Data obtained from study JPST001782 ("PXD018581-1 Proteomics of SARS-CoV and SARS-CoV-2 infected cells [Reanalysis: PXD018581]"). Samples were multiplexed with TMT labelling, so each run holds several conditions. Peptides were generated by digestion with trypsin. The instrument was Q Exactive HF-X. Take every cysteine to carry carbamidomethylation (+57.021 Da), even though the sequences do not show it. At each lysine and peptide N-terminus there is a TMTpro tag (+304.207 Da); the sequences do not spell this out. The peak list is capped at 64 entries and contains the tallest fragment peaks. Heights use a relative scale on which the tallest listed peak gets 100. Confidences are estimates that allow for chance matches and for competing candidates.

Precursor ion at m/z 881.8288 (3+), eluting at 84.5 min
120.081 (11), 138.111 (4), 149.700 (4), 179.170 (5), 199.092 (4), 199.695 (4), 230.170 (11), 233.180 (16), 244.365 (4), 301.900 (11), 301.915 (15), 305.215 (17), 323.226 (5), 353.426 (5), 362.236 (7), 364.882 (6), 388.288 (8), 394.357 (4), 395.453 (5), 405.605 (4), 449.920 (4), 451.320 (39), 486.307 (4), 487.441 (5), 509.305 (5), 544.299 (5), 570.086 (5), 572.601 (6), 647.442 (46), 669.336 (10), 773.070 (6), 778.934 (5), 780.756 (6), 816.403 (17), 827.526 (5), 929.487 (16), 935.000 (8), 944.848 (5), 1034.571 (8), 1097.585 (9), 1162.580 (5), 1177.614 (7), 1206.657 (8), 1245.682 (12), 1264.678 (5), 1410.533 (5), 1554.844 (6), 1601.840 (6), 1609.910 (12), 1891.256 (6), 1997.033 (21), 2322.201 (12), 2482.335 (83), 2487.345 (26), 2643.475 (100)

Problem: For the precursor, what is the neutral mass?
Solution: 2642.465 Da, found by subtracting 1.00728 from the m/z and multiplying the difference by 3.

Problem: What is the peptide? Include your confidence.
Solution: GFCFITFKEEEPVK
Estimated probability: 0.99

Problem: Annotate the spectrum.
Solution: 451.32 [y1], 647.44 [y3], 1034.57 [y6], 362.24 [b1], 509.31 [b2], 669.34 [b3], 816.40 [b4], 929.49 [b5], 1177.61 [b7], 1609.91 [b8], 1997.03 [b11], 2643.48 [precursor], 120.08 [immonium F], 305.22 [intact tag]

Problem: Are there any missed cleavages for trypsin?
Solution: It contains 1, located after K8.